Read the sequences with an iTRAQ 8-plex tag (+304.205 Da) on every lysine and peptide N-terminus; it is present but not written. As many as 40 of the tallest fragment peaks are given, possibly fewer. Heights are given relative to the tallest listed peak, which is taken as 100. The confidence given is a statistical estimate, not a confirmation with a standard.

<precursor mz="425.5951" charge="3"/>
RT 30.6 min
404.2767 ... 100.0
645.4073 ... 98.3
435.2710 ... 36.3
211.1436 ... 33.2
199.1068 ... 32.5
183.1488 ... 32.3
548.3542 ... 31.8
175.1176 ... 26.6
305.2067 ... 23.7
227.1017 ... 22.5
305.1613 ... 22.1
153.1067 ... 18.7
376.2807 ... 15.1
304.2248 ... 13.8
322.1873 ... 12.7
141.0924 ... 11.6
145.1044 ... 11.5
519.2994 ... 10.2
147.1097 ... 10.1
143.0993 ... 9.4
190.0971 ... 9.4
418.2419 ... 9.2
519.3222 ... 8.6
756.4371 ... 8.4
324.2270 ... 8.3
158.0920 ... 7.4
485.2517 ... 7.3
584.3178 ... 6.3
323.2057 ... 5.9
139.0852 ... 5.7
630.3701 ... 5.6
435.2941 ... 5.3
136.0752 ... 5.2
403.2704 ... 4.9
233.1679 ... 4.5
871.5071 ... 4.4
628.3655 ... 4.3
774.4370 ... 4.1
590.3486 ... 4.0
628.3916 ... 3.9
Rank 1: VPEPIIFR, probability 0.99
Modified residues: only the fixed ones
Theoretical neutral mass: 1273.7701 Da
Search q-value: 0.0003
Observed mass: 1273.763 Da
Stretches of unproven order: none
Fragment annotation:
- 404.2767: b1
- 645.4073: y5
- 435.2710: y3
- 211.1436: internal-PI
- 199.1068: internal-PE-28
- 183.1488: internal-PI-28
- 548.3542: y4
- 175.1176: y1
- 227.1017: internal-PE
- 305.1613: y2-17
- 376.2807: a1
- 322.1873: y2
- 418.2419: y3-17
- 756.4371: y6-18
- 324.2270: internal-PII
- 158.0920: y1-17
- 323.2057: y5^2
- 630.3701: b3
- 871.5071: y7
- 774.4370: y6
- 628.3916: y5-17

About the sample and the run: Organism(s): Thermococcus eurythermalis. The sample: strain: A501; material: cells; medium: Thermococcales rich medium; genome: CP008887-CP008888. Enzyme: trypsin. MS instrument: TripleTOF 5600.